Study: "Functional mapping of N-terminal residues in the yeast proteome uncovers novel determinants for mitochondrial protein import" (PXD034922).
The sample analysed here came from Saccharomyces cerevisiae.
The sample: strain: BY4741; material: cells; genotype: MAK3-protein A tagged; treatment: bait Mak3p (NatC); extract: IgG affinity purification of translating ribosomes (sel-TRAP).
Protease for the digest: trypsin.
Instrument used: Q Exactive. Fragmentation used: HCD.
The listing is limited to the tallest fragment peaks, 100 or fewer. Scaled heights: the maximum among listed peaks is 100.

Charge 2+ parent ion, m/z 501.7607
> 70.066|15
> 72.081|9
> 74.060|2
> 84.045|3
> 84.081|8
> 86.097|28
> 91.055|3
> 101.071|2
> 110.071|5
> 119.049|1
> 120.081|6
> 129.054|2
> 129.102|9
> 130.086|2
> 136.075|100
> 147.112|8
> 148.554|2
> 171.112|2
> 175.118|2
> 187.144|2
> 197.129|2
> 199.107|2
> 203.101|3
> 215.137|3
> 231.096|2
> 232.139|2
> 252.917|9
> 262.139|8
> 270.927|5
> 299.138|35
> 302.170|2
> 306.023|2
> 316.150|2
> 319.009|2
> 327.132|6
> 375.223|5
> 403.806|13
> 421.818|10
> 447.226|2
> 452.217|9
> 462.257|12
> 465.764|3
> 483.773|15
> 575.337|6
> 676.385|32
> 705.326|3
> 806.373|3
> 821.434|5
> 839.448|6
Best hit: YYTLSLDK
Certainty: 99%
Monoisotopic mass: 1001.5070 Da; Taxon: Saccharomyces cerevisiae; Precursor neutral mass: 1001.507 Da; Order not shown by the fragments: none
Peak labels:
- immonium Y, 136.08
- a2+, 299.14
- y6+, 676.39
- immonium L/I, 86.10
- y4+, 462.26
- y1-H2O+, 129.10
- y2+, 262.14
- immonium K-NH3, 84.08
- y1+, 147.11
- b2+, 327.13
- y5+, 575.34
- y7+, 839.45
- y7-H2O+, 821.43
- y3+, 375.22
- TL internal, 215.14
- immonium T, 74.06
- SLD internal, 316.15
- TLS internal, 302.17
- TL-H2O internal, 197.13
- y1-NH3+, 130.09
- TL-CO internal, 187.14